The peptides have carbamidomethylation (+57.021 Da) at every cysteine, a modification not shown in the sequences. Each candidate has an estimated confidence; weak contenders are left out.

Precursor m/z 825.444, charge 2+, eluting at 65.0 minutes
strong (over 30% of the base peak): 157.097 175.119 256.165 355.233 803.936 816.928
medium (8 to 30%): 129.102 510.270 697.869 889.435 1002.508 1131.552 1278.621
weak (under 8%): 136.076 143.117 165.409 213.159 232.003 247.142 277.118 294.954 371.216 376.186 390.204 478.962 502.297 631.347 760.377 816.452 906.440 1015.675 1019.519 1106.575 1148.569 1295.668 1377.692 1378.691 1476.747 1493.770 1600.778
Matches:
1. [Carbamyl]-LVVFELENFQGRR [0.90]
Modified residues: carbamylation on the N-terminus
Formula: C74H116N22O21
Backbone bonds with an ion: 7 of 12
Protein match: Beta-crystallin B1 (CRYBB1, P53674)
Taxon: Homo sapiens
Fragment ions: 175.119: y1, 906.440: y7, 1019.519: y8, 510.270: y8^2+, 1148.569: y9, 1295.668: y10, 697.869: y11^2+, 1493.770: y12, 157.097: b1, 256.165: b2, 355.233: b3, 502.297: b4, 631.347: b5, 371.216: y3-NH3, 760.377: y6-NH3, 889.435: y7-NH3, 1002.508: y8-NH3, 1131.552: y9-NH3, 1278.621: y10-NH3, 1377.692: y11-NH3, 1476.747: y12-NH3, 129.102: a1, 816.452: precursor-H2O^2+, 816.928: precursor-NH3^2+, 247.142: internal VF, 277.118: internal FE, 376.186: internal VFE, 390.204: internal FEL, 1378.691: y11-NH3 isotope

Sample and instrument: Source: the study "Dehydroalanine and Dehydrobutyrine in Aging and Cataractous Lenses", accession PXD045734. The sample was taken from Homo sapiens. The enzyme used for digestion was trypsin. Instrument: Q Exactive; fragmentation: HCD.